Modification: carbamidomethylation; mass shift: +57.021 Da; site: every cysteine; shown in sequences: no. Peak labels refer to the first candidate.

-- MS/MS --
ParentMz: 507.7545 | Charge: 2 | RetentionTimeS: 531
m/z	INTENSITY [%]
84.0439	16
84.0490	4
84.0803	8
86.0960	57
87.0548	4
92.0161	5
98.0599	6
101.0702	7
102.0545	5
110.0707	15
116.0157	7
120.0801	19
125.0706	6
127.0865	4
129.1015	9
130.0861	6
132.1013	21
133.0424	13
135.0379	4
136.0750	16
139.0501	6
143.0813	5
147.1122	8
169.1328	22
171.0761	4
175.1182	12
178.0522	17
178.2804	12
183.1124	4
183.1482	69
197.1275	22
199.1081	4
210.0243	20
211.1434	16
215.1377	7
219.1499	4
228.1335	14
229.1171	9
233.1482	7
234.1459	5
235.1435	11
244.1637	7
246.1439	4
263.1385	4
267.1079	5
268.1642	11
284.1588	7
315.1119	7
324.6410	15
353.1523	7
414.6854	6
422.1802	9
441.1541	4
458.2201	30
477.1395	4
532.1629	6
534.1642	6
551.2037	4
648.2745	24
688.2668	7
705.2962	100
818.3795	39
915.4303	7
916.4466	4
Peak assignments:
y1: 175.1182
y3: 422.1802
y5: 648.2745
y5^2+: 324.6410
y6: 705.2962
y6^2+: 353.1523
y7: 818.3795
y8: 915.4303
y8^2+: 458.2201
b2: 197.1275
y4-H2O^2+: 267.1079
y6-NH3: 688.2668
a2: 169.1328
int. PL-CO: 183.1482
int. PL: 211.1434
int. PLG: 268.1642
immonium E-H2O: 84.0439
immonium L/I: 86.0960
immonium E: 102.0545
immonium C(cam): 133.0424
What it could be: {"VPLGPECSR": "99%"}
Modifications: only the fixed ones
Elemental formula: C42H71N13O14S
Monoisotopic mass: 1013.4964 Da
Matched intensity: 59%
Bonds covered: 6 of 8
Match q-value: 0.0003
Precursor neutral mass: 1013.494 Da
Termini: one end was not made by the enzyme

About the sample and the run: The sample material stems from Homo sapiens. The digesting enzyme was trypsin. Fragmentation: HCD; instrument: Thermo Orbitrap Fusion Lumos Tribrid.